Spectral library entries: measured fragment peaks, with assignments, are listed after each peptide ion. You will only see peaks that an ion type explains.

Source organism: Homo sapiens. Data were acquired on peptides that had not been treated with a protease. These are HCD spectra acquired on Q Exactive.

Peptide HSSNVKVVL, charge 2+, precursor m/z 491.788
```text
(110.0712,100) imm(H)
(132.1017,15) y1
(171.1491,23) internal-VV-CO
(197.1035,4) a2
(199.1441,22) internal-VV
(213.1595,5) y2-H2O
(225.0982,27) b2
(231.1704,36) y2
(318.6581,5) b6-NH3++
(327.1711,11) b6++
(327.2393,5) internal-VKV
(367.7007,62) b7-H2O++
(376.7060,100) b7++
(388.1835,7) internal-SSNV
(417.2353,10) b8-H2O++
(426.1740,11) b4
(426.2398,37) b8++
(482.7831,18) prec-H2O++
(497.2459,13) a5
(507.2304,7) b5-H2O
(525.2409,74) b5
(635.3241,6) b6-H2O
(653.3360,37) b6
(734.3943,22) b7-H2O
(752.4084,17) b7
(845.5101,8) y8
```
ID confidence: near certain

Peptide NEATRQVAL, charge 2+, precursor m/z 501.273
```text
(132.1016,41) y1
(171.1125,8) internal-VA
(203.1388,38) y2
(216.0977,56) a2
(226.0820,22) b2-H2O
(244.0927,52) b2
(315.1296,10) b3
(329.1928,9) internal-ATR
(342.1596,7) b6-NH3++
(350.6721,27) b6++
(400.2071,9) b7++
(400.7052,9) b7++ M+1
(492.2701,11) prec-H2O++
(572.2742,7) b5
(586.3668,7) y5
(683.3096,9) b6-NH3
(687.4135,38) y6
(700.3364,29) b6
(758.4508,100) y7
(771.4104,15) a7
(782.3791,10) b7-NH3
(799.4041,29) b7
(870.4420,21) b8
```
ID confidence: near certain

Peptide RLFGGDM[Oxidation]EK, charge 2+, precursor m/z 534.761
```text
(112.0868,2) imm(R-NH3)
(129.1020,24) y1-H2O
(130.0860,11) y1-NH3
(147.1126,18) y1
(258.1448,6) y2-H2O
(270.1924,2) b2
(276.1553,5) y2
(359.1924,7) y3-CH4SO
(389.2662,2) a3
(397.1863,1) b7++
(417.2611,3) b3
(423.1904,6) y3
(474.2836,1) b4
(502.7610,100) prec-CH4SO++
(525.7545,6) prec-H2O++
(526.2499,6) prec-NH3++
(531.3030,2) b5
(618.3348,3) a6
(629.3022,3) b6-NH3
(646.3301,32) b6
(729.3674,7) b7-CH4SO
(793.3650,5) b7
(799.3301,2) y7
(848.4180,1) y8-CH4SO
(858.4100,12) b8-CH4SO
(894.4137,4) a8
(912.4109,1) y8
(922.4074,7) b8
```
ID confidence: near certain